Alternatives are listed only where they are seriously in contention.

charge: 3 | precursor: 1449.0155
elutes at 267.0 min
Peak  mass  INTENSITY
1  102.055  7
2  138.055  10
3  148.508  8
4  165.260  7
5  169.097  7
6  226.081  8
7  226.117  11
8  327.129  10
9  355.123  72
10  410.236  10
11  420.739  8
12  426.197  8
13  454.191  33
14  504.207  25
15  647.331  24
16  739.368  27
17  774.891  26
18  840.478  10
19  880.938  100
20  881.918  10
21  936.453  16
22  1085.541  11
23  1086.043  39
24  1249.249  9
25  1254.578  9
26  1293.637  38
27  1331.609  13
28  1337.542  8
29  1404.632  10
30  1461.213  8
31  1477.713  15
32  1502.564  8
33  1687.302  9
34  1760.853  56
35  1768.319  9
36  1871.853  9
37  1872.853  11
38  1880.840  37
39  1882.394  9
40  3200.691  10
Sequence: ANGEVNPQYDSTFLFDNDFPALQ[Deamidated]PDAPSPGPSDHPLFQAK (tentative, 45%) or ANGEVNPQYDSTFLFDN[Deamidated]DFPALQPDAPSPGPSDHPLFQAK (speculative, 10%) or ANGEVNPQYDSTFLFDNDFPALQPDAPSPGPSDHPLFQAK at M+1 (speculative, 5%) or other (tentative, 40%)
Annotated peaks for the leading candidate:
102.055,immonium E
169.097,internal PA
226.081,b3-NH3
226.117,internal PQ
355.123,b4-NH3
420.739,y7++
454.191,b5-NH3
504.207,internal PQYD
647.331,y12++
739.368,y14++
774.891,y15++
840.478,y7
880.938,y17++
936.453,y18-H2O++
1086.043,y21++
1293.637,y12
1331.609,y25++
1760.853,y17
1768.319,y32++
1871.853,y34-H2O++
1872.853,y18-NH3
1880.840,y34++

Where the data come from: Taxon: Homo sapiens. The sample: fraction: 08. Protease used: trypsin. Fragmentation used: HCD.